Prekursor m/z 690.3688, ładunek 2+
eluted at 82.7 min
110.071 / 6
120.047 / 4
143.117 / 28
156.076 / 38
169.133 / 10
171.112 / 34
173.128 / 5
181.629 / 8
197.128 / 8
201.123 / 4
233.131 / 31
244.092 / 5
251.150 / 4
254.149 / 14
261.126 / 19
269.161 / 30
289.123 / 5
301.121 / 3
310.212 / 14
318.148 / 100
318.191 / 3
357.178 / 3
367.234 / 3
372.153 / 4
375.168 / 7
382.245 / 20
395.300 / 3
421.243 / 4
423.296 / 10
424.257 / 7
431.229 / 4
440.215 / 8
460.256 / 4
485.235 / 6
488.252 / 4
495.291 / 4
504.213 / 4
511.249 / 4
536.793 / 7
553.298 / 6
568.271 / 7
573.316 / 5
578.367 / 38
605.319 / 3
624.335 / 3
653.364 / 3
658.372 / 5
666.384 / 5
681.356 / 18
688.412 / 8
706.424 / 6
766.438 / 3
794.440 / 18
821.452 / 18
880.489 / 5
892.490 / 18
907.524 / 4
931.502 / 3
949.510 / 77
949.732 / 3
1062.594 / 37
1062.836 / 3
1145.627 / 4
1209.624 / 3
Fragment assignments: a2+ = 143.117 | b2+ = 171.112 | int. LM[+15.9949]-CO = 233.131 | b3-CH4SO+ = 254.149 | int. LM[+15.9949] = 261.126 | b3+ = 318.148 | b4-CH4SO+ = 367.234 | b5-CH4SO+ = 424.257 | b4+ = 431.229 | a5+ = 460.256 | b5+ = 488.252 | b10-H2O++ = 536.793 | y10-CH4SO++ = 573.316 | y10++ = 605.319 | precursor-CH4SO++ = 658.372 | y7+ = 892.490 | y8-H2O+ = 931.502 | y8+ = 949.510 | y9+ = 1062.594 | y10-CH4SO+ = 1145.627 | y10+ = 1209.624
Candidate: GLM[+15.9949]LGVEFVKDR
Probability: 0.90
Alternatives: none
PTMs: oxidation on M3 | Molecular formula: C61H102N16O18S | Monoisotopic mass: 1378.7279 Da | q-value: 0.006 | Observed mass: 1378.723 Da | Order taken from the database: G1-L2, V6-R12

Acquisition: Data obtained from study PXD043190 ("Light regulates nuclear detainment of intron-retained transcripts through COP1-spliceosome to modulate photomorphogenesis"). The sample was taken from Arabidopsis thaliana. Recorded for this sample: genotype: DCS2 overexpression (YFP tag); treatment: immunoprecipitation bait DCS2 (YFP tag). Digestion of the proteins employed trypsin. These are HCD spectra acquired on Orbitrap Fusion.